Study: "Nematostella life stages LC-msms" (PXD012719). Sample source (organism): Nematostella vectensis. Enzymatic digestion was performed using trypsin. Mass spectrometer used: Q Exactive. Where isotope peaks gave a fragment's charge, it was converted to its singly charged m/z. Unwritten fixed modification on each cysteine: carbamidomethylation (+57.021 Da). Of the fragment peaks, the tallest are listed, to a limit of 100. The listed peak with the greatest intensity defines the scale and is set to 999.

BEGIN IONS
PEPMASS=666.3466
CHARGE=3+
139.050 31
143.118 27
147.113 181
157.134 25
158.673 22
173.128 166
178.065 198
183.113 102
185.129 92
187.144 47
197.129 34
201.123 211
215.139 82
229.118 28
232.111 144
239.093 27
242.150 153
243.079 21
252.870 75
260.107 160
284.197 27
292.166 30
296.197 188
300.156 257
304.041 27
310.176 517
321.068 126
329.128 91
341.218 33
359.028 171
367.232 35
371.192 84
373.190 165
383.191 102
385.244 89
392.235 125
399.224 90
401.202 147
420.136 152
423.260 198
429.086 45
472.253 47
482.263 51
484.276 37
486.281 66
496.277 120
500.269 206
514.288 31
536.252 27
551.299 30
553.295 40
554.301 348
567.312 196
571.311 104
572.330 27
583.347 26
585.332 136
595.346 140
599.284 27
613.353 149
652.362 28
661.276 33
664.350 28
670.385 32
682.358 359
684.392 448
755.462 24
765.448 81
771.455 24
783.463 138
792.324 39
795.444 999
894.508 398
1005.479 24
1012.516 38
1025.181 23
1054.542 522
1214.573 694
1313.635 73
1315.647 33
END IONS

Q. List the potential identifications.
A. VTLADIAVCCVLQMLYK, 0.99

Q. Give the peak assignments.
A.
147.113  y1
157.134  internal LA-CO
173.128  a2
183.113  b2-H2O
185.129  internal LA
187.144  internal TL-CO
197.129  internal TL-H2O
201.123  b2
215.139  internal TL
229.118  internal DI
232.111  internal VC-CO
242.150  internal LQ
260.107  internal VC
284.197  internal IAV
292.166  y2-H2O
296.197  b3-H2O
300.156  internal LAD
310.176  y2
321.068  internal CC
341.218  internal VLQ
367.232  b4-H2O
371.192  internal ADIA
373.190  internal CVL
385.244  b4
399.224  internal DIAV
401.202  internal TLAD
420.136  internal VCC
423.260  y3
482.263  b5-H2O
500.269  b5
536.252  internal QMLY
554.301  y4
595.346  b6-H2O
613.353  b6
682.358  y5
684.392  b7
755.462  a8
765.448  b8-H2O
783.463  b8
795.444  y6
894.508  y7
1054.542  y8
1214.573  y9
1313.635  y10

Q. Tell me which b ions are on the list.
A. b2, b4, b5, b6, b7 and b8.

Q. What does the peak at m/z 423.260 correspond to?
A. The ion y3 accounts for m/z 423.260: the last 3 residues (LYK), charge 1+.

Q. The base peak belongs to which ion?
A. For m/z 795.444, the assignment is y6: the last 6 residues (LQMLYK), charge 1+.